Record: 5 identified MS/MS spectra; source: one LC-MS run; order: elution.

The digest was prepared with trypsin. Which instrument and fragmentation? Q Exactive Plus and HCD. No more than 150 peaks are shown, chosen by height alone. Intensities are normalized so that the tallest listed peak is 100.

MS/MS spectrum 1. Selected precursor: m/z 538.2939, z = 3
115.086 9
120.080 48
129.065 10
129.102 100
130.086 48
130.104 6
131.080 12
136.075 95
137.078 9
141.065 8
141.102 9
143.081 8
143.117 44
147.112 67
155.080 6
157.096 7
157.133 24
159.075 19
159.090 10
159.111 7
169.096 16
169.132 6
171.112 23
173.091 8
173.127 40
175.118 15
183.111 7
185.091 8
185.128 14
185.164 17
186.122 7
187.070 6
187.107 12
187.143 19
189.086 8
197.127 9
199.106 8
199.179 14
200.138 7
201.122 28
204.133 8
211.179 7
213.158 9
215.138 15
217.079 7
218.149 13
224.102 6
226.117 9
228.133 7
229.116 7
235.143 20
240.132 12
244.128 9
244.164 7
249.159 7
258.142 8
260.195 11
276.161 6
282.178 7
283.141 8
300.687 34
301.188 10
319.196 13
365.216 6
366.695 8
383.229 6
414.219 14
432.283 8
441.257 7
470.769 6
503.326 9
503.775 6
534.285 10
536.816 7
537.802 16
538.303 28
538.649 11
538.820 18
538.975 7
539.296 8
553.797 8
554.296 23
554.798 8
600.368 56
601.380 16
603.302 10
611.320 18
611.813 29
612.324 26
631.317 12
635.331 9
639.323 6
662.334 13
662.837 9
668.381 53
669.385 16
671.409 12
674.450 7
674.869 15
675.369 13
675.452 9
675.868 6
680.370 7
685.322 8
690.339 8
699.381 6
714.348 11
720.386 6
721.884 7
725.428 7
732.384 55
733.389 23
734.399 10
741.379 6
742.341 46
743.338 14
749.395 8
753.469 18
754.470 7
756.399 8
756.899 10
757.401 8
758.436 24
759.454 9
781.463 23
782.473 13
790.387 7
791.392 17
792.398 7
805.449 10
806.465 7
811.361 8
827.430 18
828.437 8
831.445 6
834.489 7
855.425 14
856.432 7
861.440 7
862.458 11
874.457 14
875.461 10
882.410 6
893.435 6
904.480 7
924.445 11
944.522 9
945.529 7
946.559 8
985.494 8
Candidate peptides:
- GIN(deam)RQ(deam)GGGLSAPALTAK 0.95
Fragment annotation: y1-H2O 129.102 | y1 147.112 | y6 600.368 | y1-NH3 130.086 | b8 742.341 | a2 143.117 | y6++ 300.687 | y2-NH3 201.122 | y8 758.436 | b2 171.112 | a9 827.430 | b9 855.425 | b8 isotope 743.338 | y3 319.196 | y2 218.149 | y7 671.409 | internal APA 240.132 | a8 714.348 | b10-H2O 924.445 | y6++ isotope 301.188 | y4 432.283 | b7 685.322 | a3 258.142 | a9 isotope 828.437 | internal PAL 282.178 | b9 isotope 856.432 | y2-H2O 200.138 | y15++ 721.884 | internal GGL 228.133 | internal PALT 383.229 | y1-H2O isotope 130.104 | b14-NH3++ 639.323

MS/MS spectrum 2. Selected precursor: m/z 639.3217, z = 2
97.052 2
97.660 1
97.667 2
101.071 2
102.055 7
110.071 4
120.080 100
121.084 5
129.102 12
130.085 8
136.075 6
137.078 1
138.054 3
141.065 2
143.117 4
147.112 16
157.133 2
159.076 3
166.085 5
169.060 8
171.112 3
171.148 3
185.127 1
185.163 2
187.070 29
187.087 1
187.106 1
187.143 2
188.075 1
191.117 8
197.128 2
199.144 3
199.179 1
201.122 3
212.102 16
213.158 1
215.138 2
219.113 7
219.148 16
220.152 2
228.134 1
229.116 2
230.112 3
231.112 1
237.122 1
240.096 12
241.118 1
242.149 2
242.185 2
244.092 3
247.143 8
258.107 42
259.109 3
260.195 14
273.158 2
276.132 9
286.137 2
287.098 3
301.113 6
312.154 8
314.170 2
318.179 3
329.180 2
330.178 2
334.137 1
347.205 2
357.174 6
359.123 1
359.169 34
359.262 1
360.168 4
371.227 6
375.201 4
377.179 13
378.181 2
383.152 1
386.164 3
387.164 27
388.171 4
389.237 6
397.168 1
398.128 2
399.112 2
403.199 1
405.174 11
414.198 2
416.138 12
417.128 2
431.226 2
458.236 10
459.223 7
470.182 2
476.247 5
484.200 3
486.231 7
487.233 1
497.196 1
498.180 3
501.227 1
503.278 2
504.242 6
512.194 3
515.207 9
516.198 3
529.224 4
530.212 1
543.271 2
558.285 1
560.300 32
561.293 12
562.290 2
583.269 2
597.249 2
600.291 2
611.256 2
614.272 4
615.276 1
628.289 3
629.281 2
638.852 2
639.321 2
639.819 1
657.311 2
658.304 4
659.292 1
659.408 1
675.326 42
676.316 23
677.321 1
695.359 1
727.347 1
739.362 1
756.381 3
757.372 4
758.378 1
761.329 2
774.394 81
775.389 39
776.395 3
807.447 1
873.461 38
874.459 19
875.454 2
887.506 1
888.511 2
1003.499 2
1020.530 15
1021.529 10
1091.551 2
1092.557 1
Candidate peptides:
- EGAFVVN(deam)GNEIK 0.98
Fragment annotation: imm. F 120.080 | y7 774.394 | y6 675.326 | b3 258.107 | y8 873.461 | y5 560.300 | b2 187.070 | b4-H2O 387.164 | y8 isotope 874.459 | y1 147.112 | internal FV-CO 219.148 | y9 1020.530 | y2 260.195 | a4 377.179 | internal N(deam)GNE 416.138 | y1-H2O 129.102 | b3-H2O 240.096 | b4 405.174 | y9 isotope 1021.529 | internal GAF 276.132 | internal FV 247.143 | y1-NH3 130.085 | b2-H2O 169.060 | internal AF-CO 191.117 | b5-H2O 486.231 | a1 102.055 | internal AF 219.113 | y3 389.237 | internal GNE 301.113 | y3-H2O 371.227 | b5 504.242 | internal NEI 357.174 | imm. F isotope 121.084 | a5 476.247 | y6-NH3 658.304 | y7-NH3 757.372 | internal GAFV 375.201 | internal N(deam)GN 287.098 | internal VV 199.144 | internal VV-CO 171.148 | a2 159.076 | a3 230.112 | internal AFV 318.179 | y7-H2O 756.381 | b3 isotope 259.109 | internal NE 244.092 | internal VN(deam)GN 386.164 | a4 isotope 378.181 | p++ 639.321 | y4 503.278 | y9-NH3 1003.499 | y5-NH3 543.271 | y6-H2O 657.311 | internal FV-CO isotope 220.152 | y2-H2O 242.185 | internal GNEI 414.198 | internal VVN(deam) 314.170 | y7-NH3 isotope 758.378 | p++ isotope 639.819 | b5-H2O isotope 487.233

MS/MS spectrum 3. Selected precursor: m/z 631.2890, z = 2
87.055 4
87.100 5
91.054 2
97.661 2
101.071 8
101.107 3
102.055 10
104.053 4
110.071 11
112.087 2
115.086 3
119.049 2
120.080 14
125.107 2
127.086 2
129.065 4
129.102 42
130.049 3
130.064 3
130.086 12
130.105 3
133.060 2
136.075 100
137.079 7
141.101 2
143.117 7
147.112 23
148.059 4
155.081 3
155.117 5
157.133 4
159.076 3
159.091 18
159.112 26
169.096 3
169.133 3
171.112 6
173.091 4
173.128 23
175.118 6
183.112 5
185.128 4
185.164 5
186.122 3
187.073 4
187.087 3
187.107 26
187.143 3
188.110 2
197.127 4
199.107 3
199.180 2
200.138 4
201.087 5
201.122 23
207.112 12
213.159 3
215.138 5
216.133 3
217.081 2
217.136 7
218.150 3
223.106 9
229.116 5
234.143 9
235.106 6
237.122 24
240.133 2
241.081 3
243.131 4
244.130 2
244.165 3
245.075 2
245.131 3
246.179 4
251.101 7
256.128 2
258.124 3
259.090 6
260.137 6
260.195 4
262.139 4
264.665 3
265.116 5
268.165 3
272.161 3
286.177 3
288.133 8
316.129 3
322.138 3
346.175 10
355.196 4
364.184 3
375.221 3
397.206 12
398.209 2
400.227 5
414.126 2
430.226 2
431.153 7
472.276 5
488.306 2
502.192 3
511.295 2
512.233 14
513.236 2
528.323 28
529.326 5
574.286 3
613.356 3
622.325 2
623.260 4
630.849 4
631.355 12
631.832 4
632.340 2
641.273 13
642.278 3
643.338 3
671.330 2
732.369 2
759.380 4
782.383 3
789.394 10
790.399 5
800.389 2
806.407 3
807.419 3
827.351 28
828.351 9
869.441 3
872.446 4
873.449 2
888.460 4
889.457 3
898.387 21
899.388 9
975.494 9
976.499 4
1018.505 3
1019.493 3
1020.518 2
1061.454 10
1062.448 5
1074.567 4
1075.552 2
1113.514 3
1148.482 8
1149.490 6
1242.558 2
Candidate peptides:
- LSYAWEN(deam)YSK 0.99
Fragment annotation: imm. Y 136.075 | y1-H2O 129.102 | y6 827.351 | a2 173.128 | y1 147.112 | b2 201.122 | y7 898.387 | imm. W 159.091 | y4 512.233 | y5 641.273 | y1-NH3 130.086 | y3 397.206 | b3-H2O 346.175 | y8 1061.454 | imm. E 102.055 | y7 isotope 899.388 | y2 234.143 | y6 isotope 828.351 | y9 1148.482 | imm. Y isotope 137.079 | internal WEN(deam) 431.153 | y9 isotope 1149.490 | b2-H2O 183.112 | y8 isotope 1062.448 | y5-H2O 623.260 | internal SYA 322.138 | internal AWEN(deam) 502.192 | imm. K 101.107 | y5 isotope 642.278 | b3 364.184 | y2-H2O 216.133 | y4 isotope 513.236 | y3 isotope 398.209

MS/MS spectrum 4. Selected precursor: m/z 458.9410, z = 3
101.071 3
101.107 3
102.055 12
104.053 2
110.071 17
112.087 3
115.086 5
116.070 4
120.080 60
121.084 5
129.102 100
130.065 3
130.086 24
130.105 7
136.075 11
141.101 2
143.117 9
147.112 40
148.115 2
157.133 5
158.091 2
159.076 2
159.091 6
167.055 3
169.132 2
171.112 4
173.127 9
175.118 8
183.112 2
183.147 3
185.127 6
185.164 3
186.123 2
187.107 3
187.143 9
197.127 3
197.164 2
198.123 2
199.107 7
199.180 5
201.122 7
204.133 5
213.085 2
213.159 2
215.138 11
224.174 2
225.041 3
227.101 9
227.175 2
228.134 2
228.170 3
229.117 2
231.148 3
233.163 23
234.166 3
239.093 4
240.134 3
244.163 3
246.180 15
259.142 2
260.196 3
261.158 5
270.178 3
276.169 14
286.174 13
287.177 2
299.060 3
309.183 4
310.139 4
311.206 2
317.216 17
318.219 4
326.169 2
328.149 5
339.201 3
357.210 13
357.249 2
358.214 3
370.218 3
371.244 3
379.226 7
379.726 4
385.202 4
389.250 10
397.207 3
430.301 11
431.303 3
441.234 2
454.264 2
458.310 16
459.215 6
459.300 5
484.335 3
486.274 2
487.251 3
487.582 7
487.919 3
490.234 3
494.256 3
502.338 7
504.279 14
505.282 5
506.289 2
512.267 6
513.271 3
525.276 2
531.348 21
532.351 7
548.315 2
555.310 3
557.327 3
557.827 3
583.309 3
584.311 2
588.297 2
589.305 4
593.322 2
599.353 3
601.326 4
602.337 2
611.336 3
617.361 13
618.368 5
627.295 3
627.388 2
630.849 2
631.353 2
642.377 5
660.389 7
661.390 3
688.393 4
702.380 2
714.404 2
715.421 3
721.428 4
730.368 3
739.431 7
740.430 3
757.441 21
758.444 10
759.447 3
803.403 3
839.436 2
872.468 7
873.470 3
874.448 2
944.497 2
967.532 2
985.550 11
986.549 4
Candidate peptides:
- LFKLDPETLAVK via the M+1 peak 0.99
Fragment annotation: y1-H2O 129.102 | imm. F 120.080 | y1 147.112 | y1-NH3 130.086 | a2 233.163 | y5 531.348 | y7 757.441 | y3 317.216 | y2 246.180 | internal FK 276.169 | internal FKLD 504.279 | b5 617.361 | internal TLA 286.174 | internal KLD 357.210 | imm. E 102.055 | internal TL 215.138 | y4 430.301 | y9 985.550 | y7 isotope 758.444 | b3 389.250 | internal TL-CO 187.143 | internal AV-CO 143.117 | internal PE 227.101 | internal LD-CO 201.122 | y1-H2O isotope 130.105 | y5 isotope 532.351 | y7-H2O 739.431 | internal PE-CO 199.107 | y6 660.389 | y8 872.468 | y7++ 379.226 | b4 502.338 | internal LA 185.127 | internal PETLA 512.267 | imm. F isotope 121.084 | b2 261.158 | b5 isotope 618.368 | internal PET 328.149 | internal LA-CO 157.133 | internal FKLD isotope 505.282 | y6-H2O 642.377 | internal AV 171.112 | y9 isotope 986.549 | y7++ isotope 379.726 | internal PET-H2O 310.139 | b5++ 309.183 | y3 isotope 318.219 | internal PETLAV 611.336 | internal PETLA isotope 513.271 | y8 isotope 873.470 | y10++ 557.327 | internal KLD isotope 358.214 | y7-H2O++ 370.218 | a2 isotope 234.166 | y7-H2O isotope 740.430 | y10++ isotope 557.827 | y4 isotope 431.303 | imm. K 101.107 | b3-H2O 371.244 | internal TL-H2O 197.127 | y2-H2O 228.170 | y7 2nd isotope 759.447 | y6 isotope 661.390 | b5-H2O 599.353 | internal LD 229.117 | y9-H2O 967.532 | b8 944.497 | internal PETL 441.234 | internal LDP 326.169 | internal TLA isotope 287.177 | y1 isotope 148.115 | internal FKLD 2nd isotope 506.289 | internal KLDP 454.264 | internal DP 213.085 | b3-H2O++ 186.123 | y10-H2O++ 548.315

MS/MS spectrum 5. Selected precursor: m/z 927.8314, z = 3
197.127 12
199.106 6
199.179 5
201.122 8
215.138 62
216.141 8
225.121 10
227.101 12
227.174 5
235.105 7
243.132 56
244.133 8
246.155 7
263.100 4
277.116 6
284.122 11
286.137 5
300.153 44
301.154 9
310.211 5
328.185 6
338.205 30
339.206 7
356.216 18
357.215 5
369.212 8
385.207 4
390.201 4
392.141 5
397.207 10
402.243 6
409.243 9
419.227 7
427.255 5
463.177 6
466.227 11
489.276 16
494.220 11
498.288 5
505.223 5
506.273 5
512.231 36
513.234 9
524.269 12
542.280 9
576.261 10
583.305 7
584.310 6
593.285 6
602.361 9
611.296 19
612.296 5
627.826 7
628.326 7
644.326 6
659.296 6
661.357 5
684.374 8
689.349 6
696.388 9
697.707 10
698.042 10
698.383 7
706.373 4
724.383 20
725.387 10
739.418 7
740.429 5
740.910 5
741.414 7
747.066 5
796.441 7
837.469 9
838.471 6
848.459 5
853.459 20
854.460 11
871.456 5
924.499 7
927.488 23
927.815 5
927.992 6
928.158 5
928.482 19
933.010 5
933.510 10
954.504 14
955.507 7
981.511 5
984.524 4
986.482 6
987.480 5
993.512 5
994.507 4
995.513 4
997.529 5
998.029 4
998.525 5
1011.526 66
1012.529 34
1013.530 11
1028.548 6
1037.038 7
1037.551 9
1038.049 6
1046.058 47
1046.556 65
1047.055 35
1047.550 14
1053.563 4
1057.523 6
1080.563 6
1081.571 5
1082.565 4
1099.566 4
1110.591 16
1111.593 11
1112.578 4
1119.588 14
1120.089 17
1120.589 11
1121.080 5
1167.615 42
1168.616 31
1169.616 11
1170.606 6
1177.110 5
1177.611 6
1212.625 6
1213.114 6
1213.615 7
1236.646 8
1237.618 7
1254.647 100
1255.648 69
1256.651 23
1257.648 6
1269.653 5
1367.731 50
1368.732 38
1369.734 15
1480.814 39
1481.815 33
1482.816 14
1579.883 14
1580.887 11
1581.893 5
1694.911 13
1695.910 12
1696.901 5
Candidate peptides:
- EILADFPEGLDVLISGVGTGGHLSGVAR via the M+2 peak 0.99
Fragment annotation: y14 1254.647 | y14 isotope 1255.648 | y11 1011.526 | y22++ isotope 1046.556 | a2 215.138 | b2 243.132 | y15 1367.731 | y22++ 1046.058 | internal LAD 300.153 | y13 1167.615 | y16 1480.814 | y15 isotope 1368.732 | internal PEGLD 512.231 | y22++ 2nd isotope 1047.055 | y11 isotope 1012.529 | y16 isotope 1481.815 | y13 isotope 1168.616 | b3-H2O 338.205 | y14 2nd isotope 1256.651 | y9 853.459 | internal PEGLDV 611.296 | b3 356.216 | y23++ isotope 1120.089 | y12 1110.591 | y5 489.276 | y15 2nd isotope 1369.734 | y10 954.504 | y23++ 1119.588 | y16 2nd isotope 1482.816 | y17 1579.883 | y22++ 3rd isotope 1047.550 | y18 1694.911 | b5-H2O 524.269 | internal PE 227.101 | y18 isotope 1695.910 | y12 isotope 1111.593 | y11 2nd isotope 1013.530 | internal PEG 284.122 | y23++ 2nd isotope 1120.589 | y17 isotope 1580.887 | y13 2nd isotope 1169.616 | y9 isotope 854.460 | b2-H2O 225.121 | internal PEGL 397.207 | y20++ isotope 933.510 | b5 542.280 | b4-H2O 409.243 | y6 602.361 | internal PEGLD isotope 513.234 | internal LAD isotope 301.154 | b2 isotope 244.133 | y15++ 684.374 | internal IS 201.122 | a2 isotope 216.141 | y14-H2O 1236.646 | y14++ 627.826 | y10 isotope 955.507 | y8 796.441 | y2 246.155 | y16++ isotope 741.414 | internal DF-CO 235.105 | y14++ isotope 628.326 | y20-NH3++ 924.499 | y14-NH3 1237.618 | b3-H2O isotope 339.206 | y7 739.418 | y4 402.243 | internal LDV 328.185 | y14 3rd isotope 1257.648 | internal PE-CO 199.106 | y25++ 1212.625 | b6 689.349 | y24++ isotope 1177.611 | y21++ 997.529 | y18 2nd isotope 1696.901 | internal IL-CO 199.179 | internal IL 227.174 | internal GLD 286.137 | y20++ 933.010 | y21++ 2nd isotope 998.525 | y11-H2O 993.512 | y17 2nd isotope 1581.893 | y11++ 506.273 | y16++ 740.910 | internal PEGLDV isotope 612.296 | a6 661.357 | y24++ 1177.110 | b4 427.255 | y11-H2O isotope 994.507 | internal DF 263.100 | y11-H2O 2nd isotope 995.513 | internal GLDV 385.207 | y21++ isotope 998.029